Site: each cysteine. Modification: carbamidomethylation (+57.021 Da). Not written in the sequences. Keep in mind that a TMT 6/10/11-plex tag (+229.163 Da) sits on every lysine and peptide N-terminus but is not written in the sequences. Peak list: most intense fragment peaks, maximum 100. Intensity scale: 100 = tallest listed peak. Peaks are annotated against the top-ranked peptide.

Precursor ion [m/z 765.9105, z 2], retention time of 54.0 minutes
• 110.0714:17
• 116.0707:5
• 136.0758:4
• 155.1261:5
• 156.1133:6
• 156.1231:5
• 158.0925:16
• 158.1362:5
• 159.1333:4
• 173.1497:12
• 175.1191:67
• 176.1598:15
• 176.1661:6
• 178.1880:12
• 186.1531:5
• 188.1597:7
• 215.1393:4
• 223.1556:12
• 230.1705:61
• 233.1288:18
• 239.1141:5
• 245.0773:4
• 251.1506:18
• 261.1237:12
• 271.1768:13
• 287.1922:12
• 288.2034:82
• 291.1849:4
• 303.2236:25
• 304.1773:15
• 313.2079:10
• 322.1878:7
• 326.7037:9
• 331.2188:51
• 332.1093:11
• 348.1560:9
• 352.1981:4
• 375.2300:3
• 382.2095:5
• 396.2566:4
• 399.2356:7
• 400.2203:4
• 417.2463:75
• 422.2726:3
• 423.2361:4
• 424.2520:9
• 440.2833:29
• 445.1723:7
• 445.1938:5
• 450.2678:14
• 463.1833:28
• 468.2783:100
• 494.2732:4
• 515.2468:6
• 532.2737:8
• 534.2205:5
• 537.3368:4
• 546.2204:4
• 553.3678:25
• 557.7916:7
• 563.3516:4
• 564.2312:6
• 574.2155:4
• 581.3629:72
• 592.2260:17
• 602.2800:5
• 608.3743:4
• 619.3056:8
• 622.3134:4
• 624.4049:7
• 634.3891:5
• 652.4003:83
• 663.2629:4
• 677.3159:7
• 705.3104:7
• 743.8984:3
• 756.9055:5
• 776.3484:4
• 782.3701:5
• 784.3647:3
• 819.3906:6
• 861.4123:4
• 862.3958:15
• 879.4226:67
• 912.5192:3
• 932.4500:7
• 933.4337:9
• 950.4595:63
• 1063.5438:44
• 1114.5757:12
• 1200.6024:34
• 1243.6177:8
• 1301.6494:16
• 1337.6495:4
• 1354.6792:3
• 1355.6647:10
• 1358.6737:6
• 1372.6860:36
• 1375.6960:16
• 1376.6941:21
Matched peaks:
175.12 y1 +R
288.20 y2 +L
417.25 y3 +E
532.27 y4 +D
619.31 y5 +S
782.37 y6 +Y
879.42 y7 +P
950.46 y8 +A
1063.54 y9 +L
1200.60 y10 +H
331.22 b1 +T
468.28 b2 +H
581.36 b3 +L
652.40 b4 +A
375.23 b5++ +P
912.52 b6 +Y
1114.58 b8 +SD
557.79 b8++
1243.62 b9 +E
622.31 b9++
158.09 y1-NH3
271.18 y2-NH3
399.24 y3-H2O
400.22 y3-NH3
515.25 y4-NH3
602.28 y5-NH3
861.41 y7-H2O
862.40 y7-NH3
932.45 y8-H2O
933.43 y8-NH3
450.27 b2-H2O
563.35 b3-H2O
634.39 b4-H2O
303.22 a1
440.28 a2
553.37 a3
624.40 a4
756.91 precursor-H2O++
223.16 internal HL-CO
233.13 internal PY-CO
245.08 internal DE
251.15 internal HL
261.12 internal PY
322.19 internal HLA
332.11 internal SDE
348.16 internal PYS
445.19 internal SDEL
463.18 internal PYSD
592.23 internal PYSDE
705.31 internal PYSDEL
110.07 imm H
136.08 imm Y
230.17 intact tag
First choice: THLAPYSDELR (0.99)
Formula: C65[13C]4H108N17[15N]O21 | Monoisotopic mass: 1529.8041 Da | Error: +1.5 ppm | Explained intensity: 78% | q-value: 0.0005 | Residues whose order the peaks leave open: none

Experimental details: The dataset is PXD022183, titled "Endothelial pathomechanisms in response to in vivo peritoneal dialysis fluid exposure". The biological material was derived from Homo sapiens. For digestion, trypsin was used. The measurements used Q Exactive as the mass spectrometer and HCD for fragmentation.